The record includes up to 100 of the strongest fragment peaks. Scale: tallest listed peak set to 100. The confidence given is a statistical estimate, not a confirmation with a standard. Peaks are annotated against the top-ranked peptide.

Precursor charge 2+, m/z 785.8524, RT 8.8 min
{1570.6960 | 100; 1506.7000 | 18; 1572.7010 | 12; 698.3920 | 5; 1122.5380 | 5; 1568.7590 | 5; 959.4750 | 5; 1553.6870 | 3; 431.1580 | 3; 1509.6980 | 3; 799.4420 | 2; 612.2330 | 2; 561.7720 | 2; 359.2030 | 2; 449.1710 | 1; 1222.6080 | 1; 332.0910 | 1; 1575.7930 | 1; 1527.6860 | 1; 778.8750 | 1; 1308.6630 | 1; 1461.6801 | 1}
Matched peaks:
y3 +PSR: 359.20
y6 +PNK: 698.39
y7 +T: 799.44
y8 +C[Carbamidomethyl]: 959.48
y9 +Y: 1122.54
y9²⁺: 561.77
b4: 449.17
b5 +Y: 612.23
b3-H2O: 332.09
b4-H2O: 431.16
prec: 1570.70
Top candidate: [Formyl]-SM[Oxidation]SVYC[Carbamidomethyl]TPNKPSR
Match probability: 0.35
Alternatives: n/a
Neutral mass: 1569.690 Da

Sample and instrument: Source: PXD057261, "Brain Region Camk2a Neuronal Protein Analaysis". The sample was sourced from Mus musculus. Sample details: extract: BONCAT-labelled protein enrichment (DBCO beads). The digestion used trypsin. Recorded on timsTOF Pro.